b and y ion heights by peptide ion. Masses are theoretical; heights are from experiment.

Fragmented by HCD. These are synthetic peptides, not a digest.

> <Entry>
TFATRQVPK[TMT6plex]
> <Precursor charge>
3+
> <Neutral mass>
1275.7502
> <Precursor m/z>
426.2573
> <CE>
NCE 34
m/z,Relative,label
237.168,0.08,y2++
249.123,0.08,b2
353.188,0.02,b6++
376.276,0.08,y1
428.782,0.01,y5++
473.328,0.42,y2
479.306,0.11,y6++
514.824,1.00,y7++
572.397,0.01,y3
577.309,0.02,b5
588.359,0.17,y8++
705.368,0.05,b6
$$$$

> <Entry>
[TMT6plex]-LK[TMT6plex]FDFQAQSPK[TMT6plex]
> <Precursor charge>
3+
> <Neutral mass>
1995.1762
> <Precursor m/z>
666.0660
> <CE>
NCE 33
m/z,Relative,label
376.276,0.12,y1
473.328,0.62,y2
481.807,1.00,b4++
560.361,0.38,y3
619.371,0.50,b6++
654.889,0.38,b7++
688.419,0.25,y4
718.919,0.38,b8++
759.456,0.25,y5
762.435,0.25,b9++
1034.583,0.12,y7
$$$$

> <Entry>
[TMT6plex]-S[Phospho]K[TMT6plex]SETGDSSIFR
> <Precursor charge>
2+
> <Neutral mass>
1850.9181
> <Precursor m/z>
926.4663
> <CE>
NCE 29
m/z,Relative,label
175.119,0.22,y1
322.187,0.06,y2
397.169,0.05,b1
435.271,0.04,y3
522.303,0.05,y4
609.336,1.00,y5
622.302,0.02,b7++
724.362,0.03,y6
728.386,0.29,y11++
781.384,0.07,y7
839.410,0.02,b11++
841.458,0.02,b3
882.432,0.17,y8
970.501,0.03,b4
1011.474,0.04,y9
1098.506,0.06,y10
1243.597,0.04,b7
1455.764,0.05,y11
$$$$

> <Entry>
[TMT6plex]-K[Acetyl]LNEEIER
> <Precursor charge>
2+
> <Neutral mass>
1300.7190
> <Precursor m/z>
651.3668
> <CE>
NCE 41
m/z,Relative,label
175.119,1.00,y1
304.162,0.08,y2
378.726,0.04,b4++
400.276,0.61,b1
417.246,0.18,y3
513.360,0.18,b2
546.288,0.11,y4
627.403,0.20,b3
675.331,0.04,y5
756.445,0.19,b4
789.374,0.03,y6
885.488,0.16,b5
902.458,0.05,y7
$$$$

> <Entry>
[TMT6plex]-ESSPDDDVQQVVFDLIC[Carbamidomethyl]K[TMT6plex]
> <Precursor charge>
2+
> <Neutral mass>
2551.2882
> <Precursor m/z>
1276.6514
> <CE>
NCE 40
m/z,Relative,label
359.213,0.41,b1
376.276,0.35,y1
446.245,0.33,b2
533.277,0.43,b3
536.306,0.72,y2
649.390,0.28,y3
745.357,0.39,b5
762.474,0.52,y4
860.383,0.45,b6
877.501,0.21,y5
975.410,1.00,b7
1024.570,0.37,y6
1074.479,0.29,b8
1123.638,0.31,y7
1202.537,0.33,b9
1222.707,0.13,y8
1330.596,0.31,b10
1350.765,0.08,y9
1429.664,0.15,b11
1478.824,0.06,y10
1528.733,0.08,b12
1577.892,0.05,y11
1692.919,0.04,y12
1790.828,0.07,b14
1807.946,0.01,y13
$$$$

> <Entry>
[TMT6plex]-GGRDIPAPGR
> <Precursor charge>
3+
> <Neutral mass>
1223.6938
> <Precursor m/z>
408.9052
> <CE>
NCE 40
m/z,Relative,label
165.100,0.03,y3++
175.119,1.00,y1
232.140,0.08,y2
250.661,0.24,b3++
287.192,0.07,b1
308.174,0.93,b4++
329.193,0.59,y3
344.213,0.18,b2
364.716,0.20,b5++
400.230,0.29,y4
413.243,0.19,b6++
448.761,0.19,b7++
497.283,0.93,y5
500.314,0.04,b3
610.367,0.17,y6
725.394,0.06,y7
$$$$

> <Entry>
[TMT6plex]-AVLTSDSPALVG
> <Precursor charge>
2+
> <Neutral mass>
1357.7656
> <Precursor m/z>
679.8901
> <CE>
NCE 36
m/z,Relative,label
175.108,0.11,y2
288.192,0.01,y3
301.207,0.08,b1
400.276,0.16,b2
456.282,0.02,y5
513.360,0.34,b3
614.407,0.37,b4
701.440,0.12,b5
816.466,0.61,b6
903.498,1.00,b7
1000.551,0.07,b8
1071.588,0.73,b9
1184.672,0.10,b10
$$$$

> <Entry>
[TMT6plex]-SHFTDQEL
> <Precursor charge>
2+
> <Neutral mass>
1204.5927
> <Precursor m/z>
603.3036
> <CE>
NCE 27
m/z,Relative,label
132.102,0.04,y1
261.145,0.03,y2
317.202,0.01,b1
351.692,0.05,b4++
389.203,0.03,y3
409.206,0.23,b5++
454.261,0.08,b2
473.235,0.45,b6++
537.756,1.00,b7++
601.330,0.09,b3
702.377,0.09,b4
817.404,0.15,b5
945.463,0.09,b6
$$$$

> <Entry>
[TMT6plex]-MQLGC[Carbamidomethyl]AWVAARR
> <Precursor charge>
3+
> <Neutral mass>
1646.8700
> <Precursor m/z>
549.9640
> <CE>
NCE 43
m/z,Relative,label
175.119,1.00,y1
237.151,0.03,y4++
286.685,0.08,y5++
331.220,0.03,y2
361.211,0.39,b1
379.725,0.10,y6++
402.257,0.08,y3
415.243,0.06,y7++
473.294,0.19,y4
489.269,0.94,b2
523.769,0.03,y9++
572.363,0.17,y5
580.311,0.03,y10++
602.353,0.38,b3
644.341,0.04,y11++
659.375,0.49,b4
758.442,0.05,y6
819.405,0.38,b5
890.443,0.29,b6
1046.531,0.05,y9
1076.522,0.05,b7
$$$$

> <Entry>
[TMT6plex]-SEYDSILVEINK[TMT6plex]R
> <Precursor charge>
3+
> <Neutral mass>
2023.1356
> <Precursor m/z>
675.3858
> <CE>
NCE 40
m/z,Relative,label
175.119,1.00,y1
317.202,0.21,b1
380.256,0.42,y4++
444.777,0.08,y5++
446.245,0.31,b2
494.311,0.14,y6++
550.853,0.09,y7++
609.308,0.16,b3
646.420,0.09,y3
650.911,0.27,y9++
724.335,0.76,b4
759.504,0.16,y4
811.367,0.73,b5
888.546,0.27,y5
924.451,0.47,b6
987.615,0.22,y6
1037.535,0.22,b7
1100.699,0.19,y7
1136.604,0.07,b8
1265.646,0.06,b9
1300.815,0.06,y9
$$$$

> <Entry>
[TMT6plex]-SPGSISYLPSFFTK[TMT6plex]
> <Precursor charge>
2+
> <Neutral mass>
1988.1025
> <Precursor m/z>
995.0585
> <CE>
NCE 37
m/z,Relative,label
317.202,0.64,b1
376.276,0.33,y1
471.276,0.07,b3
477.323,0.29,y2
558.308,0.28,b4
624.392,0.21,y3
671.393,0.19,b5
758.425,0.29,b6
771.460,0.12,y4
858.492,0.08,y5
921.488,0.35,b7
955.545,1.00,y6
1034.572,0.30,b8
1068.629,0.16,y7
1218.657,0.02,b10
1231.692,0.06,y8
1318.724,0.11,y9
1365.725,0.01,b11
1431.808,0.02,y10
1512.794,0.01,b12
1518.841,0.02,y11
1672.915,0.07,y13
$$$$

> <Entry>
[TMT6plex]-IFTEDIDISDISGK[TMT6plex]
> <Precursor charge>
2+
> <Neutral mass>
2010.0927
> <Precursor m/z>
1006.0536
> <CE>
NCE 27
m/z,Relative,label
343.254,0.99,b1
376.276,0.17,y1
433.297,0.27,y2
490.323,0.35,b2
520.329,0.42,y3
591.370,0.18,b3
633.413,0.80,y4
720.413,0.25,b4
748.440,0.12,y5
835.440,1.00,b5
948.556,0.76,y7
1063.551,0.73,b7
1176.667,0.47,y9
1263.667,0.04,b9
1291.694,0.11,y10
1378.694,0.23,b10
1420.737,0.06,y11
1491.778,0.06,b11
1521.785,0.08,y12
1578.810,0.04,b12
1668.853,0.11,y13
$$$$